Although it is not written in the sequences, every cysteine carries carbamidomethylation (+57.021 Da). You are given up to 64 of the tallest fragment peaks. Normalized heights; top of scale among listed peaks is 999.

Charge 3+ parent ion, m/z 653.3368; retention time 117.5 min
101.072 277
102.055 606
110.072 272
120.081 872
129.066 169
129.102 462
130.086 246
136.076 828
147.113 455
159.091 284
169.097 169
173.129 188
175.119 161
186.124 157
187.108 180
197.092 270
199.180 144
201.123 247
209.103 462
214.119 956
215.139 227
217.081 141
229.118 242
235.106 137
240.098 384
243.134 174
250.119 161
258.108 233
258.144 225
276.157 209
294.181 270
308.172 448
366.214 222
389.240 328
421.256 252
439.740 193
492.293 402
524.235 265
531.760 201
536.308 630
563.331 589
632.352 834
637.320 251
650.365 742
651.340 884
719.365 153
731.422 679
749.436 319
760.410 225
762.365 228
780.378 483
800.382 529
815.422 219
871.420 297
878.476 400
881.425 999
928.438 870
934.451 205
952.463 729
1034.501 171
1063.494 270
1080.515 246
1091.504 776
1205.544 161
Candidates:
1. AHVLAASVEQATEN(deam)FLEK (99%)
Calculated mass: 1956.9793 Da; Precursor error: +4.7 ppm; Cleavages seen: 16 of 17; Protein's organism: Homo sapiens; Neutral mass: 1956.989 Da; Stretches of unproven order: A1-H2
Ion assignments:
101.072 277 immonium Q
102.055 606 immonium E
110.072 272 immonium H
120.081 872 immonium F
129.066 169 unknown
129.102 462 y1-H2O
130.086 246 y1-NH3
136.076 828 unknown
147.113 455 y1
159.091 284 unknown
169.097 169 internal SV-H2O
173.129 188 unknown
175.119 161 unknown
186.124 157 unknown
187.108 180 internal SV
197.092 270 unknown
199.180 144 unknown
201.123 247 internal VE-CO
209.103 462 b2
214.119 956 unknown
215.139 227 internal LE-CO
217.081 141 unknown
229.118 242 internal VE
235.106 137 unknown
240.098 384 internal EQ-H2O
243.134 174 internal LE
250.119 161 unknown
258.108 233 internal EQ
258.144 225 y2-H2O
276.157 209 y2
294.181 270 unknown
308.172 448 b3
366.214 222 b8-H2O 2+
389.240 328 y3
421.256 252 b4
439.740 193 b9 2+
492.293 402 b5
524.235 265 unknown
531.760 201 y9-H2O 2+
536.308 630 y4
563.331 589 b6
632.352 834 b7-H2O
637.320 251 unknown
650.365 742 b7
651.340 884 y5
719.365 153 unknown
731.422 679 b8-H2O
749.436 319 b8
760.410 225 unknown
762.365 228 y6-H2O
780.378 483 y6
800.382 529 unknown
815.422 219 unknown
871.420 297 unknown
878.476 400 b9
881.425 999 y7
928.438 870 unknown
934.451 205 y8-H2O
952.463 729 y8
1034.501 171 unknown
1063.494 270 y9-NH3
1080.515 246 y9
1091.504 776 unknown
1205.544 161 unknown

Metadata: Derived from Homo sapiens. Sample conditions: material: prostate tissue, FFPE radical prostatectomy; extract: whole cell protein extract, FASP digest; method: super-SILAC spike-in, SAX fractionation, Q Exactive. Digest: trypsin. Fragmentation mode: HCD.